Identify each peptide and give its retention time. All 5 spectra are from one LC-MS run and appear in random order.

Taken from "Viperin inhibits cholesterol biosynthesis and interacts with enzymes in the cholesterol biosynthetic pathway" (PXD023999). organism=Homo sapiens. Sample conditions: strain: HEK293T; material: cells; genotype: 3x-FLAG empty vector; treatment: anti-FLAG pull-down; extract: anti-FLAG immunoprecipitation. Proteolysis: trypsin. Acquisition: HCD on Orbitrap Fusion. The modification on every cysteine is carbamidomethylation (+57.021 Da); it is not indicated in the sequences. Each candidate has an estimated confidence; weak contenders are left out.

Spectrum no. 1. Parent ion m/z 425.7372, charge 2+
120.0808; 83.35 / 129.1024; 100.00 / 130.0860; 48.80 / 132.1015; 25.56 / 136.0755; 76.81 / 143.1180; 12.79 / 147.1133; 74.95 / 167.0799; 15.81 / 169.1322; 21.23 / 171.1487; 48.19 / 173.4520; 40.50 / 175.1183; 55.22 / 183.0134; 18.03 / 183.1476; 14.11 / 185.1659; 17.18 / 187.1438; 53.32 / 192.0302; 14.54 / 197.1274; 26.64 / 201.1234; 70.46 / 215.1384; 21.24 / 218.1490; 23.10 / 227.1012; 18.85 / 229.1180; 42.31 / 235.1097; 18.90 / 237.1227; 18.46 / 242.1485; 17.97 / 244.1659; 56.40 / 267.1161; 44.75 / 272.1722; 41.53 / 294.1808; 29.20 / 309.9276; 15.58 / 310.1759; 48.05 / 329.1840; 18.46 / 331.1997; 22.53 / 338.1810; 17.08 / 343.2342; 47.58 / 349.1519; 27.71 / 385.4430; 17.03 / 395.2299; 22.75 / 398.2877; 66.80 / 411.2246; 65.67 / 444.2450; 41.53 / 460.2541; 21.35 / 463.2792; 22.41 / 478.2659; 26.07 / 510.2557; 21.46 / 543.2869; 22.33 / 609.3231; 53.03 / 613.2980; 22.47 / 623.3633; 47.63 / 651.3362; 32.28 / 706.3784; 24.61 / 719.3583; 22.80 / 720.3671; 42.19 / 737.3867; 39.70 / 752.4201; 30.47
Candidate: IQVDTFK
Match confidence: 99%
Explained peaks: 120.08 [Imm-F], 129.10 [y1-H2O], 130.09 [y1-NH3], 147.11 [y1], 242.15 [b2], 294.18 [y2], 395.23 [y3], 510.26 [y4], 609.32 [y5], 720.37 [y6-NH3], 737.39 [y6]
Retention time: 61.9 min

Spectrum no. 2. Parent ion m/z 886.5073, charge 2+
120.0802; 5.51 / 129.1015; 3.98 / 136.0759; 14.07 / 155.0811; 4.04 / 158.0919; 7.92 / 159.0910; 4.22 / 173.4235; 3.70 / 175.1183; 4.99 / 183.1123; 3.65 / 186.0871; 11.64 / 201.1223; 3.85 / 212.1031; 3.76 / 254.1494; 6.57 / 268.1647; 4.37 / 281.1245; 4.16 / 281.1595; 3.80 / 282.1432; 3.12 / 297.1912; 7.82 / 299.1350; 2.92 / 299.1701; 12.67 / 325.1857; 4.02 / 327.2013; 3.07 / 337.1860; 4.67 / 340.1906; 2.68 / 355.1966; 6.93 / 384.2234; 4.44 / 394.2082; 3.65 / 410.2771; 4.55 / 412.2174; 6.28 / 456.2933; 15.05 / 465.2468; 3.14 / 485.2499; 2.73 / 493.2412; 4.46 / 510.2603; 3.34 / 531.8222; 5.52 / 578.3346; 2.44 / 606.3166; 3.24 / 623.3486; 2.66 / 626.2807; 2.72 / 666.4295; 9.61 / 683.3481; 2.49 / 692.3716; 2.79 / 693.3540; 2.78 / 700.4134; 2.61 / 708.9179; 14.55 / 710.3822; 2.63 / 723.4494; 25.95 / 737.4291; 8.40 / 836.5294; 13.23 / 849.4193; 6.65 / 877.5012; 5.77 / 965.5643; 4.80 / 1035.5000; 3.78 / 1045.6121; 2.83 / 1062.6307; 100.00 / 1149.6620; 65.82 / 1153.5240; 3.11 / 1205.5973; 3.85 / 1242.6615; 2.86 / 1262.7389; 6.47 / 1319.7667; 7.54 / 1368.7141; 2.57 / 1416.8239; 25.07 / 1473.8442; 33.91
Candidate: NALGPGLSPELGPLPALR
Match confidence: 99%
Explained peaks: 155.08 [internal-GP], 158.09 [a2], 175.12 [y1], 183.11 [internal-LS-H2O], 186.09 [b2], 201.12 [internal-LS], 212.10 [internal-GPG], 268.16 [internal-LGP], 281.16 [b3-H2O], 282.14 [b3-NH3], 299.17 [b3], 325.19 [internal-LGPG], 355.20 [internal-PGLS], 456.29 [y4], 493.24 [b6-NH3], 510.26 [b6], 531.82 [y10++], 606.32 [b7-NH3], 623.35 [b7], 666.43 [y6], 692.37 [b8-H2O], 693.35 [b8-NH3], 708.92 [y14++], 710.38 [b8], 723.45 [y7], 737.43 [y15++], 836.53 [y8], 877.50 [p-H2O++], 965.56 [y9], 1045.61 [y10-NH3], 1062.63 [y10], 1149.66 [y11], 1262.74 [y12], 1319.77 [y13], 1416.82 [y14], 1473.84 [y15]
Retention time: 133.1 min

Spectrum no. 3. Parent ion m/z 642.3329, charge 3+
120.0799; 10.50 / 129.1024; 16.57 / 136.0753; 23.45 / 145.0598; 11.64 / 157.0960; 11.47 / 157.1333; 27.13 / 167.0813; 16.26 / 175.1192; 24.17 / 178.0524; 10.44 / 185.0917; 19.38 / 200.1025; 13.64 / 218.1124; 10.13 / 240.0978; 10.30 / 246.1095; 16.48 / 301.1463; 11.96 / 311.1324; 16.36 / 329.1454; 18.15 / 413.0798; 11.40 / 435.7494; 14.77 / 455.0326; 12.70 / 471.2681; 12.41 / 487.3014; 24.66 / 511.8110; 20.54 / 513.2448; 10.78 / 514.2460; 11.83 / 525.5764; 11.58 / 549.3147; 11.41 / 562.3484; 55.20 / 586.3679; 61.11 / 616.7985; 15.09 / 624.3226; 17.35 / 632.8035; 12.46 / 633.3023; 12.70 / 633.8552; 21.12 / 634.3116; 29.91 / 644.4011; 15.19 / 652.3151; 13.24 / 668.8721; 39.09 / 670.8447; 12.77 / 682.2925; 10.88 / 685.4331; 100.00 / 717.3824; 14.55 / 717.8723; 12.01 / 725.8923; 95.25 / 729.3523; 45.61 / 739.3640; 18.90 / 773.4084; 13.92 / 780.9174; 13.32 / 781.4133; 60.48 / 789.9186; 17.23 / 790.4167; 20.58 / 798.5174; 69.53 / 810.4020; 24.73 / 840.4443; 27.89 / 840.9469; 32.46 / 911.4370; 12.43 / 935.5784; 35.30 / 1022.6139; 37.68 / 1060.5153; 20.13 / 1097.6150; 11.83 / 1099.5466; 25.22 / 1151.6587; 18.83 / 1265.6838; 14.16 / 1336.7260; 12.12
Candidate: SGTTQNANESHIVVQALR
Match confidence: 99%
Explained peaks: 145.06 [b2], 175.12 [y1], 200.10 [internal-QA], 218.11 [a3], 246.11 [b3], 329.15 [b4-H2O], 487.30 [y4], 511.81 [y9++], 586.37 [y5], 668.87 [y12++], 685.43 [y6], 717.38 [y13-NH3++], 725.89 [y13++], 780.92 [y14-H2O++], 781.41 [y14-NH3++], 789.92 [y14++], 790.42 [y14++ M+1], 798.52 [y7], 810.40 [b16-H2O++], 840.44 [y15++], 840.95 [y15++ M+1], 935.58 [y8], 1022.61 [y9], 1151.66 [y10], 1265.68 [y11], 1336.73 [y12]
Retention time: 63.9 min

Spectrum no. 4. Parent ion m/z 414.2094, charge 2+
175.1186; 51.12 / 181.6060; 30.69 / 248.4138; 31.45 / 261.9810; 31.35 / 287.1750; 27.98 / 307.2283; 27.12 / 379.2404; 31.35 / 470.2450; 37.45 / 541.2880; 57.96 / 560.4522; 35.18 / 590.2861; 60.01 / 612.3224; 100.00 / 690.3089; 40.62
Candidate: SQAAASHR
Match confidence: 99%
Explained peaks: 175.12 [y1], 470.25 [y4], 541.29 [y5], 612.32 [y6]
Retention time: 22.1 min

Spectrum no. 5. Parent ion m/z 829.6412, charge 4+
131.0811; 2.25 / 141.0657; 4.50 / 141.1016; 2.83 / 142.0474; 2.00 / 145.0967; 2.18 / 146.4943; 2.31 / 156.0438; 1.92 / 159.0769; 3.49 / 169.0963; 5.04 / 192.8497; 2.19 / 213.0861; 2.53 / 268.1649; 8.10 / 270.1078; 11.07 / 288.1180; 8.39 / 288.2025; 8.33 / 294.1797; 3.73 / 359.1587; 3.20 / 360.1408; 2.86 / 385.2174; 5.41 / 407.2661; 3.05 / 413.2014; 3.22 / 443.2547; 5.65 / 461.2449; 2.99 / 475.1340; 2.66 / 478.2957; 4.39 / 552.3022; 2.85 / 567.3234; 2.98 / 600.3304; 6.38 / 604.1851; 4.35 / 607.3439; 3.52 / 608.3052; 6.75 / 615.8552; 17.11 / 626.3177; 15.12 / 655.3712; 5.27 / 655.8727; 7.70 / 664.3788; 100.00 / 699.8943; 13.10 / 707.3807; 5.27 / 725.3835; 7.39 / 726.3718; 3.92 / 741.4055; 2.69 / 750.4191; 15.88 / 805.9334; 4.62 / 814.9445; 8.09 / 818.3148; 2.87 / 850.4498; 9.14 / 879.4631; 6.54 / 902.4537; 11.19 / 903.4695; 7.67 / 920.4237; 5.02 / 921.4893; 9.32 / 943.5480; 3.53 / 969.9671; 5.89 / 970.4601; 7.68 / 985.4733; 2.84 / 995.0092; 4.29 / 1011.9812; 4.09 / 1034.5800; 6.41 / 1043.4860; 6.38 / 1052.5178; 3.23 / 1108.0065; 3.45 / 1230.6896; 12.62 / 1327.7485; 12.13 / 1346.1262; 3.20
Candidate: GTEAPAVVTEEEDDDEETAPPVIAPRPDHTK
Match confidence: 99%
Explained peaks: 131.08 [a2], 141.07 [b2-H2O], 141.10 [internal-AP-CO], 159.08 [b2], 169.10 [internal-AP], 213.09 [internal-PD], 268.16 [internal-PAV], 270.11 [b3-H2O], 288.12 [b3], 294.18 [internal-PPV], 359.16 [b4], 360.14 [internal-TEE], 385.22 [y3], 407.27 [internal-PPVI], 443.25 [y12+++], 461.24 [y8++], 475.13 [internal-EDDD], 567.32 [y10++], 607.34 [y11-NH3++], 608.31 [b7-H2O], 615.86 [y11++], 626.32 [b7], 655.37 [y12-H2O++], 655.87 [y12-NH3++], 664.38 [y12++], 699.89 [y13++], 707.38 [b8-H2O], 725.38 [b8], 741.41 [y14-H2O++], 750.42 [y14++], 805.93 [y15-H2O++], 814.94 [y15++], 850.45 [y7], 879.46 [y16++], 903.47 [y8-H2O], 921.49 [y8], 985.47 [y18-H2O++], 1034.58 [y9], 1043.49 [y19-NH3++], 1108.01 [y20-NH3++], 1230.69 [y11], 1327.75 [y12]
Retention time: 83.8 min